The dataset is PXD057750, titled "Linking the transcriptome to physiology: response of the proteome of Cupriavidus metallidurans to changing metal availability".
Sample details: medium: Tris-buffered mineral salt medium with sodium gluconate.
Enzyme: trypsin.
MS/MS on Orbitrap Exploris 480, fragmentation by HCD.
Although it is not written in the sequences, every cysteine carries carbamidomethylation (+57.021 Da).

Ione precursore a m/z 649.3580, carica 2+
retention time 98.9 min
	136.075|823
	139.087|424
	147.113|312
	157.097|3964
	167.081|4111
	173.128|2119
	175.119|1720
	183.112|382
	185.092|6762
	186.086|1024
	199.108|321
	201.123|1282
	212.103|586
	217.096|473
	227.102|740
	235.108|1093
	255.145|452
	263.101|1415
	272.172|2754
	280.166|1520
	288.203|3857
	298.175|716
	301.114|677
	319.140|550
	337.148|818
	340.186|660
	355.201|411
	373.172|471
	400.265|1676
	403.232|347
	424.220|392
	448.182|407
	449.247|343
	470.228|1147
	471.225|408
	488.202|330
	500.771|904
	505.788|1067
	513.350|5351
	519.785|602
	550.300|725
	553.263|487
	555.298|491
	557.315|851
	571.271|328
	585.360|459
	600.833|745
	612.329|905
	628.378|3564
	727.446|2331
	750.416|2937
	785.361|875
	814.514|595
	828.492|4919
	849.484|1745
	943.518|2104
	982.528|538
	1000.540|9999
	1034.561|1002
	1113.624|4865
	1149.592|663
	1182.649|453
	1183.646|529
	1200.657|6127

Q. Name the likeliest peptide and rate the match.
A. PSLGDTVDIKPR
Estimated confidence: confident

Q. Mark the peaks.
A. y1 = 175.119, y2 = 272.172, y3 = 400.265, y4 = 513.350, y5 = 628.378, y6 = 727.446, y7 = 828.492, y8 = 943.518, y9 = 1000.540, y9^2 = 500.771, y10 = 1113.624, y10^2 = 557.315, y11 = 1200.657, y11^2 = 600.833, b2 = 185.092, b3 = 298.175, b4 = 355.201, b5 = 470.228, b6 = 571.271, b8 = 785.361, y2-17 = 255.145, y9-18 = 982.528, y11-18 = 1182.649, b2-18 = 167.081, b3-18 = 280.166, b6-18 = 553.263, a2 = 157.097, int(SL-28) = 173.128, int(SL-18) = 183.112, int(SL) = 201.123, int(SLGD) = 373.172, y11-18 13C = 1183.646

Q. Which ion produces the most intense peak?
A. The peak at m/z 1000.540 comes from y9, that is, the last 9 residues (GDTVDIKPR), charge 1+.

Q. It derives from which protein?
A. Heavy metal cation tricomponent efflux membrane fusion protein NimB (CzcB-like) (nimB, Q1LBD5), residues 232 to 243.